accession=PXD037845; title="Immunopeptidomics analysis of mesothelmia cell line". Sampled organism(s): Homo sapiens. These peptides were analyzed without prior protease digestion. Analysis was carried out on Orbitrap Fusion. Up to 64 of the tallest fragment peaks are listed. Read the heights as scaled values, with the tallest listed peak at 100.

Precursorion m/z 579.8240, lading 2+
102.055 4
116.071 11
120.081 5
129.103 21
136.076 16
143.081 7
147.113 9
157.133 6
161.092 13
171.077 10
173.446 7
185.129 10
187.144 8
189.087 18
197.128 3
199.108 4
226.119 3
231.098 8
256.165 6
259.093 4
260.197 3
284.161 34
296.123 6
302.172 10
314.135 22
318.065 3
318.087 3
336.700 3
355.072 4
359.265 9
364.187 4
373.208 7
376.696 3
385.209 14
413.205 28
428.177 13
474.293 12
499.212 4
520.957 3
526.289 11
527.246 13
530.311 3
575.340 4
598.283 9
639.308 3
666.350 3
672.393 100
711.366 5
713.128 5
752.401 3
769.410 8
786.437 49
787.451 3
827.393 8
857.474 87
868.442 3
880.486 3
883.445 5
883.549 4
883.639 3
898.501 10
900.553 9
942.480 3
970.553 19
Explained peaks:
147.113 → y1 +K
260.197 → y2 +L
359.265 → y3 +V
474.293 → y4 +D
575.340 → y5 +T
672.393 → y6 +P
336.700 → y6(2+)
786.437 → y7 +N
857.474 → y8 +A
970.553 → y9 +I
189.087 → b2 +ST
302.172 → b3 +I
373.208 → b4 +A
129.103 → y1-H2O
769.410 → y7-NH3
385.209 → y7-NH3(2+)
171.077 → b2-H2O
284.161 → b3-H2O
161.092 → a2
157.133 → int. IA-CO
185.129 → int. IA
199.108 → int. PT
296.123 → int. PTD-H2O
314.135 → int. PTD
413.205 → int. PTDV
428.177 → int. NPTD
526.289 → int. PTDVL
Match: STIANPTDVLK (0.99)
Modifications: none | Share of listed intensity explained: 73% | Measured neutral mass: 1157.633 Da